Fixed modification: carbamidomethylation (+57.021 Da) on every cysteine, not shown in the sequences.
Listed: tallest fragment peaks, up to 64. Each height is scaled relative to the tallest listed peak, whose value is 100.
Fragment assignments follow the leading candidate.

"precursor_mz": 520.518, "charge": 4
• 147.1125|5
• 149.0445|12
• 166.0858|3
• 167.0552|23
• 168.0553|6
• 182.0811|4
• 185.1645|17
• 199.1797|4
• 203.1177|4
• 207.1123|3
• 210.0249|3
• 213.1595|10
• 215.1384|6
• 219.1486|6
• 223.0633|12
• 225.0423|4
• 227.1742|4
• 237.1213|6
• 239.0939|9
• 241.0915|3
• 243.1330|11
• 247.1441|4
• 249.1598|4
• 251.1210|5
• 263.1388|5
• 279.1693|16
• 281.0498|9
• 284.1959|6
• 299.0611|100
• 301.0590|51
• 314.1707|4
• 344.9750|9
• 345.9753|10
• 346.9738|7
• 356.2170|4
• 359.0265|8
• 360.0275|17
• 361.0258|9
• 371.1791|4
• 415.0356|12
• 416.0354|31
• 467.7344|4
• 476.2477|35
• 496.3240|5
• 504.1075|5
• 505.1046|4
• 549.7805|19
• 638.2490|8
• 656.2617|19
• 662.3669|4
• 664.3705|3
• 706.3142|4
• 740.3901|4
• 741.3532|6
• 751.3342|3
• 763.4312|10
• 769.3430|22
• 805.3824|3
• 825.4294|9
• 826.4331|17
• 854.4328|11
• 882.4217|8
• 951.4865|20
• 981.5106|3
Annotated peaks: y1 147.1125, int. GIL 284.1959, y8-NH3^2 467.7344, y8^2 476.2477, y4 496.3240, y9^2 549.7805, b7-H2O 638.2490, b7 656.2617, int. PNEDLH 706.3142, y6 740.3901, a8 741.3532, b8-H2O 751.3342, b8 769.3430, y15-NH3^2 826.4331, y7 854.4328, b9 882.4217, y8 951.4865
Sequence: TDHGSTGILVFPNEDLHVK - 0.99
Molecular formula: C92H143N25O30; Intensity explained: 28%; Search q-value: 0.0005; Protein match: Legumain (LGMN, Q99538); Position in protein: 146-164; Taxon: Homo sapiens; Peptide ends: one end was not made by the enzyme

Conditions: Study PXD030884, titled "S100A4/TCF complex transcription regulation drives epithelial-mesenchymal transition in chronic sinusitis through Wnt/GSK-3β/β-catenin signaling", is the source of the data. Sample from Homo sapiens. Digestion of the proteins employed trypsin. The spectra come from Q Exactive HF, and fragmentation was by HCD.